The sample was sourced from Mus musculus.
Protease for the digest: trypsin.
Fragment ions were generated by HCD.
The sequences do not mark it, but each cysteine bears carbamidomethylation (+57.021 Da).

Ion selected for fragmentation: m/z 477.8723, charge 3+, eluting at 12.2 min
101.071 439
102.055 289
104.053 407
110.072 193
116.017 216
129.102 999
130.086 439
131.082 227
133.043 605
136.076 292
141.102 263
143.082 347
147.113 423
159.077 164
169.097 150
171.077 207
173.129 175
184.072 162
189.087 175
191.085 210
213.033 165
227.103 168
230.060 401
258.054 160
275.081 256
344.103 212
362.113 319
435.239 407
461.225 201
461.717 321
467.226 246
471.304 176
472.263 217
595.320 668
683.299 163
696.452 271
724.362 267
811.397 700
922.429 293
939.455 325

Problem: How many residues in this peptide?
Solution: The peptide is 11 residues long.

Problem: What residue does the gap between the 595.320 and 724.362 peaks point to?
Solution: Observed difference: 129.042. Matching residue: glutamate (E). Residue mass: 129.043.

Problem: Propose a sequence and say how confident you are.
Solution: CNSMQSEYREK
Estimated confidence: almost certain
Lower-ranked matches: nothing close

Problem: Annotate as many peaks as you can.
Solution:
* 147.113 = y1+
* 595.320 = y4+
* 724.362 = y5+
* 811.397 = y6+
* 939.455 = y7+
* 275.081 = b2+
* 362.113 = b3+
* 129.102 = y1-H2O+
* 130.086 = y1-NH3+
* 922.429 = y7-NH3+
* 461.225 = y7-H2O++
* 461.717 = y7-NH3++
* 258.054 = b2-NH3+
* 344.103 = b3-H2O+
* 133.043 = a1+
* 101.071 = imm Q
* 102.055 = imm E
* 104.053 = imm M
* 136.076 = imm Y